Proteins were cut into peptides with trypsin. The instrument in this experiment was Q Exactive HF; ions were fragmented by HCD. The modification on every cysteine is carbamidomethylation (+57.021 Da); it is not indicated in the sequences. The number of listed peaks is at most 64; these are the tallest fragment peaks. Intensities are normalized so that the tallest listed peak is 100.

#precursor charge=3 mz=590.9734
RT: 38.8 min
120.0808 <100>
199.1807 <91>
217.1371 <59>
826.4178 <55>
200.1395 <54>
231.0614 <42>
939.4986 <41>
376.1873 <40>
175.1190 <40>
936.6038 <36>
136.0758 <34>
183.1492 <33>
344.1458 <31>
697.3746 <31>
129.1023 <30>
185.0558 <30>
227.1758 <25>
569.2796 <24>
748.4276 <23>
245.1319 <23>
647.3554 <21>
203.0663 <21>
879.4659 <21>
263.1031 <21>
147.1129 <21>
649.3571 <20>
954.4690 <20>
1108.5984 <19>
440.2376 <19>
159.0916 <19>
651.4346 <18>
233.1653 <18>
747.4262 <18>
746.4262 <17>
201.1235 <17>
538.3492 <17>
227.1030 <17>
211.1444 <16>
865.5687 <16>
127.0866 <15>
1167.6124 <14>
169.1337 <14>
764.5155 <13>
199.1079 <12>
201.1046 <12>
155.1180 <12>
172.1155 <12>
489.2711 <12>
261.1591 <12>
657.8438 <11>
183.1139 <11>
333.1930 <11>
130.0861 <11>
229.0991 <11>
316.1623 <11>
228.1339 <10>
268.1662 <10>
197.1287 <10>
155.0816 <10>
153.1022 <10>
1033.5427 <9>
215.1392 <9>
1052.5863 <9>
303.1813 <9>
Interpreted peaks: 120.0808 is immonium F, 175.1190 is y_1, 203.0663 is a_2, 231.0614 is b_2, 303.1813 is y_2, 344.1458 is b_3, 376.1873 is int IFD, 440.2376 is y_3, 489.2711 is int DLIF, 569.2796 is y_4, 657.8438 is y_10++, 697.3746 is y_5, 826.4178 is y_6, 939.4986 is y_7, 1052.5863 is y_8, 1167.6124 is y_9
Assignment: DDLIFDIIEKEHQR (99%)
Modifications: none; Molecular formula: C78H123N21O26; Calculated mass: 1769.8948 Da; Precursor mass error: +2.0 ppm; Bond coverage: 12 of 13; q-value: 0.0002; Observed mass: 1769.898 Da
Looks chimeric with: MLATLIHLLR [z=2] - 245.1319 is b_2, 538.3492 is y_4, 651.4346 is y_5, 764.5155 is y_6, 865.5687 is y_7, 936.6038 is y_8